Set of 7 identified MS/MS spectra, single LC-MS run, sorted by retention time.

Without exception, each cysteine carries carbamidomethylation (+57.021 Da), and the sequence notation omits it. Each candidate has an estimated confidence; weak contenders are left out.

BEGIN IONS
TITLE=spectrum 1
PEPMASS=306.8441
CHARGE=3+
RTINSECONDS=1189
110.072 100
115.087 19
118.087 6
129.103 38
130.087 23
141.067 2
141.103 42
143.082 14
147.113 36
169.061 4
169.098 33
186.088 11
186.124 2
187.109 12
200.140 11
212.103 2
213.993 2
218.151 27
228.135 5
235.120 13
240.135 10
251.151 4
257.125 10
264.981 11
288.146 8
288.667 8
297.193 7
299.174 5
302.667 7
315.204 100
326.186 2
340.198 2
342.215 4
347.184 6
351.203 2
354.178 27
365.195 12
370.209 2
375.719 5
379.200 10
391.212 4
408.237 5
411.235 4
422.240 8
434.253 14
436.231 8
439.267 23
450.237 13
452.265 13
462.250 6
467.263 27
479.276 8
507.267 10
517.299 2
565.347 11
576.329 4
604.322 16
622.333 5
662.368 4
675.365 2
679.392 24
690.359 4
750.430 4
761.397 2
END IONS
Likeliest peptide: PAANLHPAK [99%]
Precursor error: +2.4 ppm; Cleavages seen: 8 of 8; Protein: DNA-dependent protein kinase catalytic subunit (PRKDC, P78527); Measured neutral mass: 917.510 Da
Peak labels:
- imm. H, 110.072
- int(AA-CO), 115.087
- y1-H2O, 129.103
- y1-NH3, 130.087
- a2, 141.103
- int(AA), 143.082
- y1, 147.113
- b2, 169.098
- int(AN), 186.088
- y2-H2O, 200.140
- y2, 218.151
- int(NL), 228.135
- int(HP), 235.120
- b3, 240.135
- int(LH), 251.151
- int(AAN), 257.125
- y3-H2O, 297.193
- int(ANL), 299.174
- b6²⁺, 302.667
- y3, 315.204
- a4, 326.186
- y6²⁺, 340.198
- b4, 354.178
- int(NLH), 365.195
- int(AANL), 370.209
- y7²⁺, 375.719
- y8²⁺, 411.235
- y4-H2O, 434.253
- int(ANLH), 436.231
- a5, 439.267
- b5-NH3, 450.237
- y4, 452.265
- int(NLHP), 462.250
- b5, 467.263
- y5, 565.347
- a6, 576.329
- b6, 604.322
- y6-NH3, 662.368
- y6, 679.392
- y7, 750.430

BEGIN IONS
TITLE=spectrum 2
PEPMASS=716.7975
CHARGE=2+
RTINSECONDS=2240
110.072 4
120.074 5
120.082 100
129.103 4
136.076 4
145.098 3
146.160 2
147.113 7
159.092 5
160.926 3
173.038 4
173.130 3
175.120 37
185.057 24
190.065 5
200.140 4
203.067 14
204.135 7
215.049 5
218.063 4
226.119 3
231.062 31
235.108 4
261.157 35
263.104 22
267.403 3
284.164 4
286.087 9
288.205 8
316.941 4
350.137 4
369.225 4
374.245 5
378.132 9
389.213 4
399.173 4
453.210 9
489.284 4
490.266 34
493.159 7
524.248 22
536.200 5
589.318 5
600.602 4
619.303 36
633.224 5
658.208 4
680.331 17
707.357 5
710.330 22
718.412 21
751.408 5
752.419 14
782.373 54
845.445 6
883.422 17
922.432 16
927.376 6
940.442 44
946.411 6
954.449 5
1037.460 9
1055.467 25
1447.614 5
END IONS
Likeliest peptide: DDFDGTYETQGGK [99%]
Precursor error: +1.0 ppm; Cleavages seen: 11 of 12; Protein: Ephrin type-A receptor 1 (EPHA1, P21709); Measured neutral mass: 1431.580 Da
Peak labels:
- imm. F, 120.082
- y1-H2O, 129.103
- imm. Y, 136.076
- y1, 147.113
- a2, 203.067
- y2, 204.135
- b2, 231.062
- int(DF-CO), 235.108
- y3, 261.157
- int(DF), 263.104
- a3, 350.137
- b3, 378.132
- y4, 389.213
- y5, 490.266
- b4, 493.159
- y6, 619.303
- b6-H2O, 633.224
- y7, 782.373
- y8, 883.422
- y9-H2O, 922.432
- y9, 940.442
- y10-H2O, 1037.460
- y10, 1055.467

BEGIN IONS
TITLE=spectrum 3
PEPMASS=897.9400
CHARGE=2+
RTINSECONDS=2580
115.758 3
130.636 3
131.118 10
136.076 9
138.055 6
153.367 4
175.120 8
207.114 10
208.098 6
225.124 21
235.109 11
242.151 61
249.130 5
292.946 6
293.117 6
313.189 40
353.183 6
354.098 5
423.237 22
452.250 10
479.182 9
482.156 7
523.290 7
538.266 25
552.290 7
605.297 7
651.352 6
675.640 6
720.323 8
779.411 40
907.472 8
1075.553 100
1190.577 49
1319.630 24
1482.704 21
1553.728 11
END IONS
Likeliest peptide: LQAYEDPAQGALDFTR [99%]
Precursor error: +3.9 ppm; Cleavages seen: 11 of 15; Protein: Ephrin type-A receptor 1 (EPHA1, P21709); Measured neutral mass: 1793.865 Da
Peak labels:
- imm. Y, 136.076
- y1, 175.120
- int(AY-CO), 207.114
- b2-NH3, 225.124
- int(AY), 235.109
- b2, 242.151
- int(YE), 293.117
- b3, 313.189
- y3, 423.237
- int(AYED), 479.182
- y4, 538.266
- b5, 605.297
- y5, 651.352
- b6, 720.323
- y7, 779.411
- y8, 907.472
- y10, 1075.553
- y11, 1190.577
- y12, 1319.630
- y13, 1482.704
- y14, 1553.728

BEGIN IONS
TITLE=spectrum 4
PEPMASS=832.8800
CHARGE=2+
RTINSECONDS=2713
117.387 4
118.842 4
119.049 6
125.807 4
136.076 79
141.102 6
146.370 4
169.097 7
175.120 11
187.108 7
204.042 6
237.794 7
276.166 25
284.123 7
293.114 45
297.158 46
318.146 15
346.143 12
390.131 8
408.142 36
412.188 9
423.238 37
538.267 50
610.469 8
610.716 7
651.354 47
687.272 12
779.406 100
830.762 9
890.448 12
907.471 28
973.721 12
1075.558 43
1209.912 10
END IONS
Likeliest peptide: [Gln->pyro-Glu]-QAYEDPAQGALDFTR [99%]
Precursor error: -1.4 ppm; Cleavages seen: 10 of 14; Protein: Ephrin type-A receptor 1 (EPHA1, P21709); Measured neutral mass: 1663.745 Da
Peak labels:
- imm. Y, 136.076
- int(PA-CO), 141.102
- int(PA), 169.097
- y1, 175.120
- y2, 276.166
- int(YE), 293.114
- int(PAQ), 297.158
- a3, 318.146
- b3, 346.143
- int(YED-H2O), 390.131
- int(YED), 408.142
- int(DPAQ), 412.188
- y3, 423.238
- y4, 538.267
- y5, 651.354
- b6, 687.272
- y7, 779.406
- y8-NH3, 890.448
- y8, 907.471
- y10, 1075.558

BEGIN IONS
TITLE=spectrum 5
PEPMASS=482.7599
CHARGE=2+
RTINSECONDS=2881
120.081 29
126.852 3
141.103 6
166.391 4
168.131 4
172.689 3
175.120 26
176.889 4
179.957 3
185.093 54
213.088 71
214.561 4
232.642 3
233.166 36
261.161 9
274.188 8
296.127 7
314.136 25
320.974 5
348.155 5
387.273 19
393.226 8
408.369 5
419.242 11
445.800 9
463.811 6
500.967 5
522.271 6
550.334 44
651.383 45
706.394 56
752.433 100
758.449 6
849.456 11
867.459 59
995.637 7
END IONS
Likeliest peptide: PDTTYIVR [99%]
Precursor error: +2.8 ppm; Cleavages seen: 7 of 7; Protein: Ephrin type-A receptor 1 (EPHA1, P21709); Measured neutral mass: 963.505 Da
Peak labels:
- y1, 175.120
- a2, 185.093
- b2, 213.088
- y2, 274.188
- b3-H2O, 296.127
- b3, 314.136
- y3, 387.273
- y4, 550.334
- y5, 651.383
- y6, 752.433
- y7-H2O, 849.456
- y7, 867.459

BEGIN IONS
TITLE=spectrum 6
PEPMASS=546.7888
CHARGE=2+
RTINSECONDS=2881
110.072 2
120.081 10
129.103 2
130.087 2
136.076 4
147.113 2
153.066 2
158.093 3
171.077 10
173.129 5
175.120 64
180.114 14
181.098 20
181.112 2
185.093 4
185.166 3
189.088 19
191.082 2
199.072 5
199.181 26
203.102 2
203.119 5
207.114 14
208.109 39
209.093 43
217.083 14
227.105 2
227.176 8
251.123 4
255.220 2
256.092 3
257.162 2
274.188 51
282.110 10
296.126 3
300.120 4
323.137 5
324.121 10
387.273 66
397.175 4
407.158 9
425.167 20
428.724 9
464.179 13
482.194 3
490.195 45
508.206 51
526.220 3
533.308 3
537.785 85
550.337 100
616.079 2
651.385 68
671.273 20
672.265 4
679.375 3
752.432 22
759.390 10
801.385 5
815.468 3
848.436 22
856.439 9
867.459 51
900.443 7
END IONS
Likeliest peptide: QPDTTYIVR [99%]
Precursor error: +1.8 ppm; Cleavages seen: 7 of 8; Protein: Ephrin type-A receptor 1 (EPHA1, P21709); Measured neutral mass: 1091.563 Da
Peak labels:
- imm. Y, 136.076
- y1-NH3, 158.093
- y1, 175.120
- int(TT-H2O), 185.093
- int(DT-CO), 189.088
- int(DT-H2O), 199.072
- int(TT), 203.102
- b2-H2O, 208.109
- b2-NH3, 209.093
- int(DT), 217.083
- y2-NH3, 257.162
- y2, 274.188
- b3-H2O, 323.137
- b3-NH3, 324.121
- y3, 387.273
- b4-NH3, 425.167
- b5-NH3, 526.220
- y4-NH3, 533.308
- parent-H2O²⁺, 537.785
- y4, 550.337
- y5, 651.385
- y6, 752.432
- b7-H2O, 801.385
- y7, 867.459
- b8-H2O, 900.443

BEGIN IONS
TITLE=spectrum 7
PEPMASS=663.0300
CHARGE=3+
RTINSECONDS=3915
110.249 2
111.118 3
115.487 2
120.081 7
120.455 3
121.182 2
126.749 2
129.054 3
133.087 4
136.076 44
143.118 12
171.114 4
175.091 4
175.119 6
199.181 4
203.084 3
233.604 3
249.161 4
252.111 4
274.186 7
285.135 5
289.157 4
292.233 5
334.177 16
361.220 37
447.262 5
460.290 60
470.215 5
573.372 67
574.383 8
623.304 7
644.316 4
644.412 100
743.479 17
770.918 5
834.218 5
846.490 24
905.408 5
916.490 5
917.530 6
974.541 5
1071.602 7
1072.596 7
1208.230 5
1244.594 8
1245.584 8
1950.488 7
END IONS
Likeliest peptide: LYLAFHNPGACVALVSVR [90%]
Precursor error: +8.7 ppm; Cleavages seen: 8 of 17; Protein: Ephrin type-A receptor 1 (EPHA1, P21709); Measured neutral mass: 1986.068 Da
Peak labels:
- imm. F, 120.081
- imm. Y, 136.076
- int(VA-CO), 143.118
- int(VA), 171.114
- y1, 175.119
- a2, 249.161
- int(HN), 252.111
- y2, 274.186
- int(FH), 285.135
- y3, 361.220
- y4, 460.290
- int(AFHN), 470.215
- y5, 573.372
- y6, 644.412
- y7, 743.479
- y9, 974.541
- b11, 1244.594

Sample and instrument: The origin of the sample is Homo sapiens. Peptides were fragmented with HCD.